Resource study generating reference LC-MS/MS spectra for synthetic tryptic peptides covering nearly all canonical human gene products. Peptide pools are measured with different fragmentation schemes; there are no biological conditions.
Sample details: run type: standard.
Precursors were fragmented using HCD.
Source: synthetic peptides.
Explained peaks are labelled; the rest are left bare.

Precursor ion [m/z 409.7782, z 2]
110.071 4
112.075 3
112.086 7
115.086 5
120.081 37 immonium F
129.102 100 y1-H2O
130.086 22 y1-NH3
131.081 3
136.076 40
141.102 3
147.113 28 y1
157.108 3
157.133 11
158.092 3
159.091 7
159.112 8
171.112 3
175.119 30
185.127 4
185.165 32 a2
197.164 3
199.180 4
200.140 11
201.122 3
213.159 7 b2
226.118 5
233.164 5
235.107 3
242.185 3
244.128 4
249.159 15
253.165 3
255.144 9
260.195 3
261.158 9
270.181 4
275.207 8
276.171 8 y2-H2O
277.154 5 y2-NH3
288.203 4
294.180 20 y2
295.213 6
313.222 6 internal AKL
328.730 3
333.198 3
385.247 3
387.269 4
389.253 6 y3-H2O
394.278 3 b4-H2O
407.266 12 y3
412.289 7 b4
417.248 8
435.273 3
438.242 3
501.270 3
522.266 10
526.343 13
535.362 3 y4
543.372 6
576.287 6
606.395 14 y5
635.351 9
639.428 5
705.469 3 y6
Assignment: LVAKLFK
Conf.: 0.99
Mods: none | Formula: C41H71N9O8 | Precursor mass error: -0.9 ppm | Share of listed intensity explained: 50% | Cleavages seen: 6 of 6 | Observed mass: 817.542 Da | Order not shown by the fragments: none